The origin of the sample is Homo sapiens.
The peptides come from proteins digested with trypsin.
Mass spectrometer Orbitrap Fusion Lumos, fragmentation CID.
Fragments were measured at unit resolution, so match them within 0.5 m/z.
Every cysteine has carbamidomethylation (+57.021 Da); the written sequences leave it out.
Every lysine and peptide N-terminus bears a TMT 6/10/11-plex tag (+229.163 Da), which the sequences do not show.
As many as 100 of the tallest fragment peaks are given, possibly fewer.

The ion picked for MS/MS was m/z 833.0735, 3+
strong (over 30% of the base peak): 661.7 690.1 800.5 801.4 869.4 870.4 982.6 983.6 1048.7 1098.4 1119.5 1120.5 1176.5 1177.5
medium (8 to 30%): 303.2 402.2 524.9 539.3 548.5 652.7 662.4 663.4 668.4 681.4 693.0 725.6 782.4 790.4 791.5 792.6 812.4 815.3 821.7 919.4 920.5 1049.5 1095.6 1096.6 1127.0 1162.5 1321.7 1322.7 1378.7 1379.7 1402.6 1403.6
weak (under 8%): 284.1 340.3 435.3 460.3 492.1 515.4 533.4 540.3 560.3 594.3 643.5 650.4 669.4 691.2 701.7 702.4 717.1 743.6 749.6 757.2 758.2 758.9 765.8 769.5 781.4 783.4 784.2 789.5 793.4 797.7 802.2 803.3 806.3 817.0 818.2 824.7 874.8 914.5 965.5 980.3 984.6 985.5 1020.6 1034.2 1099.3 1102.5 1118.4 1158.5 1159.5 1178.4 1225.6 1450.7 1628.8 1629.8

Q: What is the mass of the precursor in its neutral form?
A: The m/z less the proton mass (1.00728), all multiplied by 3, is 2496.199 Da.

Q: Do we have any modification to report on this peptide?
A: The answer is no.

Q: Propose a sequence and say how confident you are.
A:
- DSTEQEEAGPEILSNEHVGAR [99%]

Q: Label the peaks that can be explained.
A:
y3: 303.2
y4: 402.2
b7++: 524.9
b3: 533.4
y5: 539.3
y5 13C: 540.3
y10++: 548.5
y6-H2O: 650.4
y12++: 661.7
b4: 662.4
b4 13C: 663.4
y6: 668.4
y6 13C: 669.4
y13++: 690.1
b11-H2O++: 693.0
y14++: 725.6
y7: 782.4
y7 13C: 783.4
b5: 790.4
b5 13C: 791.5
b13++: 815.3
y8: 869.4
y8 13C: 870.4
b6: 919.4
b6 13C: 920.5
y9-NH3: 965.5
y9: 982.6
y9 13C: 983.6
b17++: 1048.7
y10: 1095.6
y10 13C: 1096.6
b18++: 1098.4
b8-NH3: 1102.5
b8: 1119.5
b8 13C: 1120.5
b19++: 1127.0
b9-H2O: 1158.5
b20++: 1162.5
b9: 1176.5
y12: 1321.7
y13: 1378.7
b11: 1402.6
b11 13C: 1403.6
b13: 1628.8
b13 13C: 1629.8

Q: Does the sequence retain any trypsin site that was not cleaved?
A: Missed cleavages: none.

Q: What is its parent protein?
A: Zinc finger E-box-binding homeobox 1 (ZEB1, P37275), residues 994 to 1014.